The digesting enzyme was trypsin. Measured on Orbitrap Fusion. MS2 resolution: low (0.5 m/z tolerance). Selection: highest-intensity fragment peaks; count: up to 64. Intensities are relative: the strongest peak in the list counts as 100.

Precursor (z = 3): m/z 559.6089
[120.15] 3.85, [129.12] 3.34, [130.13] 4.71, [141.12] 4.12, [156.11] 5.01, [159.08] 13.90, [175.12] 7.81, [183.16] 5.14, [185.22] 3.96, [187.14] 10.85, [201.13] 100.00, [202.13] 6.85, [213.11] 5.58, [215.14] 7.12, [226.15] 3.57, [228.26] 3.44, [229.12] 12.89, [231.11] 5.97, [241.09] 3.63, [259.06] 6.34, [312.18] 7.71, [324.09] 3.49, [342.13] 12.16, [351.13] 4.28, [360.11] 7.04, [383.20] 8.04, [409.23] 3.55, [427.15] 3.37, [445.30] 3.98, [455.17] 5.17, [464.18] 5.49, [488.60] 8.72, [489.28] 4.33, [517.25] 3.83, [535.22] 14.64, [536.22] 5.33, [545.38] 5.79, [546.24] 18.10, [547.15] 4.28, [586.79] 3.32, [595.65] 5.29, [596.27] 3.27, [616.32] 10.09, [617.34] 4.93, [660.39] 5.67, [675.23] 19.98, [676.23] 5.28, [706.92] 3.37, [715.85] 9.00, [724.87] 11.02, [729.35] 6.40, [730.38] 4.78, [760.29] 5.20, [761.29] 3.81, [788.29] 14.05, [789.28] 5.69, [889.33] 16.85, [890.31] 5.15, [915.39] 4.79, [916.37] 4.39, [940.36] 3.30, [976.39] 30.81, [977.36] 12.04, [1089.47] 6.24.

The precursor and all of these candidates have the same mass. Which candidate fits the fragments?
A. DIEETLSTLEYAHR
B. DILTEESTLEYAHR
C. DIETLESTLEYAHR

A.

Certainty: 99%
Annotation: 175.12 [y1]; 201.13 [a2]; 229.12 [b2]; 312.18 [y2]; 383.20 [y3]; 488.60 [y8(2+)]; 545.38 [y9(2+)]; 546.24 [y4]; 547.15 [y4 iso1]; 595.65 [y10(2+)]; 660.39 [y11(2+)]; 675.23 [y5]; 676.23 [y5 iso1]; 715.85 [y12-H2O(2+)]; 724.87 [y12(2+)]; 788.29 [y6 or b7]; 889.33 [y7 or b8]; 976.39 [y8]; 977.36 [y8 iso1]; 1089.47 [y9]